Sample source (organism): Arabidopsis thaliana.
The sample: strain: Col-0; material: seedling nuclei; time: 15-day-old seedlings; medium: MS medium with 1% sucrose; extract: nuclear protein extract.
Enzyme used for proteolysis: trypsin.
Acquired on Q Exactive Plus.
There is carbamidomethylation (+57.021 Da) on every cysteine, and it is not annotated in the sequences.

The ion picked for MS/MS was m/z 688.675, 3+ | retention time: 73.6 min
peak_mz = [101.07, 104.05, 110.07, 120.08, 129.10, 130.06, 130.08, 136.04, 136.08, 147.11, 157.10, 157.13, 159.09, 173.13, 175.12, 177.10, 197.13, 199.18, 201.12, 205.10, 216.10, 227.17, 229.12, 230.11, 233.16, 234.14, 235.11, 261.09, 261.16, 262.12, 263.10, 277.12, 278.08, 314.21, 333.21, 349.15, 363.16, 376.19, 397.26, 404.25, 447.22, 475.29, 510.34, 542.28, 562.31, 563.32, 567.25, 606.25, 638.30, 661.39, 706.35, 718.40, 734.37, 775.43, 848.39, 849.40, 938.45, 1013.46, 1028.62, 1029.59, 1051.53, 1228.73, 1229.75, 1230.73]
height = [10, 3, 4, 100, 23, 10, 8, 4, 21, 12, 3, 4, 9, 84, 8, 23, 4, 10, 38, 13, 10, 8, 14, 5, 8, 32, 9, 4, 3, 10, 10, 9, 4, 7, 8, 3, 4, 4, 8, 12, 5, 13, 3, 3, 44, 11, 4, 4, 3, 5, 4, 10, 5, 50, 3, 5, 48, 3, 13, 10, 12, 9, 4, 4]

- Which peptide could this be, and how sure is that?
  GFTNFALDFLM(+31.99)GGVSAAVSK
How sure: probable, 90%

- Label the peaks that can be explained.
  * 120.08 = F immonium
* 775.43 = y9
* 938.45 = y10
* 562.31 = y6
* 201.12 = int(LD-CO)
* 234.14 = y2
* 177.10 = a2
* 129.10 = y1-H2O
* 229.12 = int(LD)
* 205.10 = b2
* 475.29 = y5
* 1051.53 = y11
* 404.25 = y4
* 147.11 = y1
* 718.40 = y8
* 262.12 = int(NF)
* 263.10 = int(DF)
* 216.10 = int(TN)
* 235.11 = int(DF-CO)
* 277.12 = int(LM(+31.99))
* 233.16 = int(FL-CO)
* 130.08 = y1-NH3
* 333.21 = y3
* 734.37 = b7-NH3
* 230.11 = int(SAA)
* 661.39 = y7
* 376.19 = int(LDF)
* 363.16 = int(FTN)
* 567.25 = b5
* 278.08 = int(M(+31.99)GG)
* 157.10 = int(GV)
* 848.39 = b8-H2O
* 261.16 = int(FL)
* 1013.46 = b9
* 638.30 = b6
* 104.05 = M immonium

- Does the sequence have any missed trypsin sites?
  No.